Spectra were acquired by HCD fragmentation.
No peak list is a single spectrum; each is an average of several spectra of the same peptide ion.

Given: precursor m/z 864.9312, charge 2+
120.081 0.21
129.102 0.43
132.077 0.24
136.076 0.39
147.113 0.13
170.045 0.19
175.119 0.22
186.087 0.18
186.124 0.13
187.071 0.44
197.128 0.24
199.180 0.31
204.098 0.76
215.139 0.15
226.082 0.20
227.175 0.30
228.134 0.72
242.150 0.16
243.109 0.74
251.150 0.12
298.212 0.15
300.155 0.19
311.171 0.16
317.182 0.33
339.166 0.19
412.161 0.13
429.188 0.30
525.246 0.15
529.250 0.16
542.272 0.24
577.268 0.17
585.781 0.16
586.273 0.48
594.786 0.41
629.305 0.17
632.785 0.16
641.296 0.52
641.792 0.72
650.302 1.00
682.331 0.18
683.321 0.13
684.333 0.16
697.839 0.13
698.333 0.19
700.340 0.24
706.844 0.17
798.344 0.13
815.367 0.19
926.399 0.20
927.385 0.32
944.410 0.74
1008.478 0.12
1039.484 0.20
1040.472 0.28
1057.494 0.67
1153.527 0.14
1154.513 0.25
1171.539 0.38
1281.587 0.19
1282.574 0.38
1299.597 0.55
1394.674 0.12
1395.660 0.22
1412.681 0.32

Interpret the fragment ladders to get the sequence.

With a charge of 2+, the precursor at m/z 864.9312 amounts to 1727.848 Da as a neutral molecule.

Start at 1.007 (a proton) and follow the b series from the N-terminus:
b 429.188: +428.181 = a gap, not read here
b 542.272: +113.084 = L/I
b 629.305: +87.033 = S
b 700.340: +71.035 = A
b 815.367: +115.027 = tentatively D
b 944.410: +129.043 = E
b 1057.494: +113.084 = L/I
b 1171.539: +114.045 = N
b 1299.597: +128.058 = Q
b 1412.681: +113.084 = L/I
From the last b ion to the whole peptide (MH+, less water): 298.16 = a gap, not read here

That gives (428.181 Da)LSA(115.027 Da)ELNQL(298.16 Da); these steps do not settle the rest. I and L are not distinguished.

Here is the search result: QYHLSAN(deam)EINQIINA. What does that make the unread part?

QYH accounts for the 428.181 gap (calc. 428.181).
N(deam) accounts for the 115.027 gap (calc. 115.027).
INA accounts for the 298.16 gap (calc. 298.164).
Whole peptide: calculated 1727.848 Da, measured 1727.848.

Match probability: 0.99
Fragment assignments: 204.098 (y2), 317.182 (y3), 429.188 (b3), 542.272 (b4), 629.305 (b5), 700.340 (b6), 815.367 (b7), 944.410 (b8), 1057.494 (b9), 529.250 (b9++), 1171.539 (b10), 586.273 (b10++), 1299.597 (b11), 650.302 (b11++), 1412.681 (b12), 706.844 (b12++), 186.087 (y2-H2O), 187.071 (y2-NH3), 300.155 (y3-NH3), 412.161 (b3-NH3), 525.246 (b4-NH3), 682.331 (b6-H2O), 683.321 (b6-NH3), 798.344 (b7-NH3), 926.399 (b8-H2O), 927.385 (b8-NH3), 1039.484 (b9-H2O), 1040.472 (b9-NH3), 1153.527 (b10-H2O), 1154.513 (b10-NH3), 577.268 (b10-H2O++), 1281.587 (b11-H2O), 1282.574 (b11-NH3), 641.296 (b11-H2O++), 641.792 (b11-NH3++), 1394.674 (b12-H2O), 1395.660 (b12-NH3), 697.839 (b12-H2O++), 698.333 (b12-NH3++), 199.180 (II-CO internal), 227.175 (II internal), 228.134 (IN internal), 242.150 (QI internal), 243.109 (NQ internal), 251.150 (HL internal), 136.076 (Imm-Y)